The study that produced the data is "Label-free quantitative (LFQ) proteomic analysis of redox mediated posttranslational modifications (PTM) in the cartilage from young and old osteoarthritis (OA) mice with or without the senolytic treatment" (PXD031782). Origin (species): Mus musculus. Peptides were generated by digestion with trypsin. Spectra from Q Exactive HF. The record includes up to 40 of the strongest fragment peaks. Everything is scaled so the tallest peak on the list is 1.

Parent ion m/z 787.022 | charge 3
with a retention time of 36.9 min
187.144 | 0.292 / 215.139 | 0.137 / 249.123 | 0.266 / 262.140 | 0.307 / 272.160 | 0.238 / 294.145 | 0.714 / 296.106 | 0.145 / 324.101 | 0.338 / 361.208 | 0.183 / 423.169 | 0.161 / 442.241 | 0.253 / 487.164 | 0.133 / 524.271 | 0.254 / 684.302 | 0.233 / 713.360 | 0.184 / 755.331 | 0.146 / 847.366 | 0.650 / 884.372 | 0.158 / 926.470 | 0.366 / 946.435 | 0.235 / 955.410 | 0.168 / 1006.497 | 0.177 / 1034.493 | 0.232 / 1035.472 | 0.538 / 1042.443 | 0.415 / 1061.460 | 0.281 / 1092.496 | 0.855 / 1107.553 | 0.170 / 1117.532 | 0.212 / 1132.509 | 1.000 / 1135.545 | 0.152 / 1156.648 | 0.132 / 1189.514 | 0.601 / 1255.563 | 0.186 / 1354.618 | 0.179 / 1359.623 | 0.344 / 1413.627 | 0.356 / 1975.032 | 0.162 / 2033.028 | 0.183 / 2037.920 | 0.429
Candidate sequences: {"[+57.0215]-TYGVRPSSETYDVYC[+57.0215]YVDK": 0.20, "TYGVRPSSE[+57.0215]TYDVYC[+57.0215]YVDK": 0.10}
The doubt is over which residue is modified.
Observed mass: 2358.044 Da
Ions assigned, assuming the first:
- 262.140: y(2)
- 294.145: a(2)
- 296.106: internal YC[+57.0215]-CO
- 324.101: internal YC[+57.0215]
- 361.208: y(3)
- 423.169: internal VYC[+57.0215]
- 487.164: internal YC[+57.0215]Y
- 524.271: y(4)
- 684.302: y(5)
- 847.366: y(6)
- 946.435: y(7)
- 1006.497: a(9)
- 1034.493: b(9)
- 1061.460: y(8)
- 1117.532: b(10)-H2O
- 1135.545: b(10)
- 1413.627: b(12)
- 2037.920: y(17)